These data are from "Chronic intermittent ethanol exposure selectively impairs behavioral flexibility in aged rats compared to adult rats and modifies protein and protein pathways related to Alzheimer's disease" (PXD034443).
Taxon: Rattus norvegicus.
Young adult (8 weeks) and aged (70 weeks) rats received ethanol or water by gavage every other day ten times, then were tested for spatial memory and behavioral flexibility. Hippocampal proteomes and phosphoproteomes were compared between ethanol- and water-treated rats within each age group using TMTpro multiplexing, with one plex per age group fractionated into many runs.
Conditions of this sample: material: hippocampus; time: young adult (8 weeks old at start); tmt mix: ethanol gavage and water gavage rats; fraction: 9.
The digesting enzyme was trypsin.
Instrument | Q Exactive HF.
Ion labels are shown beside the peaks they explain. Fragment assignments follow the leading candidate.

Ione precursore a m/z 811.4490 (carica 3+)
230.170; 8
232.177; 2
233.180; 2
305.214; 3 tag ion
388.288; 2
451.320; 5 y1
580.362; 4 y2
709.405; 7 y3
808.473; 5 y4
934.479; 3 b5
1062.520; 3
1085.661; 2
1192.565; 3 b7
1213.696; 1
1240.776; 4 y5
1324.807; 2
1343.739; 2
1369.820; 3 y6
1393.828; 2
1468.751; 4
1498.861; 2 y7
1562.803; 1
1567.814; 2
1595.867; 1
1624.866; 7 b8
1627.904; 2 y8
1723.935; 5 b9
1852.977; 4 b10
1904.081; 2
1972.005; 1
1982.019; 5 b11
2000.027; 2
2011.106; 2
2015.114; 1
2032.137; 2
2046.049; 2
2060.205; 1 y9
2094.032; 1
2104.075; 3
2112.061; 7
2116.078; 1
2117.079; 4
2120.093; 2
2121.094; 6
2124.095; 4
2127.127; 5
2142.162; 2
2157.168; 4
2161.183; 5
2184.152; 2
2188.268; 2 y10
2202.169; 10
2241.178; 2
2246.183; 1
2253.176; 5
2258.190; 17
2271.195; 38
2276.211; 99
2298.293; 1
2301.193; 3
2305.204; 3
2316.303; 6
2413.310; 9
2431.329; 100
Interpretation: DEQK[+304.2071]EEEK[+304.2071]VEEK[+304.2071] [strong]
Mods: a TMTpro tag on K4, a TMTpro tag on K8 and a TMTpro tag on K12
Formula: C86[13C]21H177N19[15N]6O37
Calculated monoisotopic mass: 2431.3264 Da
Error: -0.5 ppm
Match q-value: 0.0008
Source protein: Neurofilament medium polypeptide (Nefm, P12839)
Protein positions: 625-636
Protein's organism: Rattus norvegicus
Order not shown by the fragments: D1-E2